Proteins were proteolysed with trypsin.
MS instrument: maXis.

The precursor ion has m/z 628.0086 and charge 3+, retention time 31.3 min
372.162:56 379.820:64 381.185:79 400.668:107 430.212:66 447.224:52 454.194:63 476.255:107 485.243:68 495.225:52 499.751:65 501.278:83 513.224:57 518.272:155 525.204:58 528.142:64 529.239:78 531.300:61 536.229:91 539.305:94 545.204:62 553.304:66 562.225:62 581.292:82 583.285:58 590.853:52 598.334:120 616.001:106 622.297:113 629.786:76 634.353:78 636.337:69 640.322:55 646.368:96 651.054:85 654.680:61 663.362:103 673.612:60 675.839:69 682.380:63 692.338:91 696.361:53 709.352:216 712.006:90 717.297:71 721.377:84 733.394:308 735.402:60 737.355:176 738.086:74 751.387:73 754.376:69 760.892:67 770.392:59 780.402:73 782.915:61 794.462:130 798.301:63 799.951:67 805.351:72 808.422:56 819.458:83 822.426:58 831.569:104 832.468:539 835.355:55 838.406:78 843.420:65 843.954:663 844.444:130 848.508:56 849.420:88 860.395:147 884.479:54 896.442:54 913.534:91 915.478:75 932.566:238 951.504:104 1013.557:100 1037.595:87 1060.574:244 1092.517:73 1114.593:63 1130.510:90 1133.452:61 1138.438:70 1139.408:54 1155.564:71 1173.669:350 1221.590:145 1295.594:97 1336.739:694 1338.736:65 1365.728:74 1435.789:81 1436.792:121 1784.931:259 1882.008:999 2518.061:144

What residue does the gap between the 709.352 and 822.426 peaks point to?
Between the peaks lies a gap of 113.074, matching leucine or isoleucine (L/I), for which the residue mass is 113.084.

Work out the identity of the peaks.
{"518.272": "y4+", "646.368": "y5+ +K", "733.394": "y6+ +S", "832.468": "y7+ +V", "1060.574": "y9+ +EV", "1173.669": "y10+ +L", "1336.739": "y11+ +Y", "1435.789": "y12+ +V", "1784.931": "y15+ +VSY", "447.224": "b4+", "709.352": "b6+ +VY", "822.426": "b7+ +L", "913.534": "y8-H2O+", "884.479": "y15-NH3++", "1882.008": "p+", "1436.792": "y12+ iso1"}

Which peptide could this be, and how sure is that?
{"PVSYVYLEVVSKHFSK": "very high, 99%"}